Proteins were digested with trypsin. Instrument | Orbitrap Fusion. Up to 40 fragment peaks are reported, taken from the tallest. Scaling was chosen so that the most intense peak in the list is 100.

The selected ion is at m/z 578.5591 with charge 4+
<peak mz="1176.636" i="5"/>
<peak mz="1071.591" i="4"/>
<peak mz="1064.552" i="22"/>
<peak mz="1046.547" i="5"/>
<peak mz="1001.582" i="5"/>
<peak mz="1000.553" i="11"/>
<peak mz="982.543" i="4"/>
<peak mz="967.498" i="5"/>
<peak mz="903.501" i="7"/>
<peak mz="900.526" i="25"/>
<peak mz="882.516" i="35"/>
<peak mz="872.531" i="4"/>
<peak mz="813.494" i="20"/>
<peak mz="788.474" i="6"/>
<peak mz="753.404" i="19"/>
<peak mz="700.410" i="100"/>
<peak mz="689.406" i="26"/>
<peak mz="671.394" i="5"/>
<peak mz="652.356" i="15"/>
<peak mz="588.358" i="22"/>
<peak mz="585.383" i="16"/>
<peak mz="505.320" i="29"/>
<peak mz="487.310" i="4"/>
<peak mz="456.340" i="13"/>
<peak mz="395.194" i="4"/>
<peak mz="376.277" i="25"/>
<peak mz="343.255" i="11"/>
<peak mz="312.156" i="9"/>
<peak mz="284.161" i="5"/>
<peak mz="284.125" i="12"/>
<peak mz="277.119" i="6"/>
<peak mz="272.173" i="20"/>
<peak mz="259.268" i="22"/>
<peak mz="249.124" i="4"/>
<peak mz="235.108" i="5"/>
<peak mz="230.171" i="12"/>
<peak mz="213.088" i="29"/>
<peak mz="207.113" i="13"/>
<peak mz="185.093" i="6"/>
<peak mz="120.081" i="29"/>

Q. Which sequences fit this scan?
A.
#1 [+229.1629]-LLEDLSFEAPDVTM[+15.9949]EK[+229.1629], 99%

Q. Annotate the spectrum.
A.
376.277 y1+
505.320 y2+
652.356 y3+
753.404 y4+
967.498 y6+
1064.552 y7+
343.255 b1+
456.340 b2+
585.383 b3+
700.410 b4+
813.494 b5+
900.526 b6+
1176.636 b8+
487.310 y2-H2O+
588.358 y3-CH4SO+
689.406 y4-CH4SO+
788.474 y5-CH4SO+
903.501 y6-CH4SO+
1000.553 y7-CH4SO+
1046.547 y7-H2O+
1071.591 y8-CH4SO+
882.516 b6-H2O+
872.531 a6+
185.093 internal PD-CO
207.113 internal SF-CO
213.088 internal PD
235.108 internal SF
249.124 internal FE-CO
277.119 internal FE
284.125 internal APD
312.156 internal PDV
120.081 Imm-F
230.171 tag ion

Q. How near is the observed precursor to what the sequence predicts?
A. Calc. m/z 578.5590, error +0.1 ppm.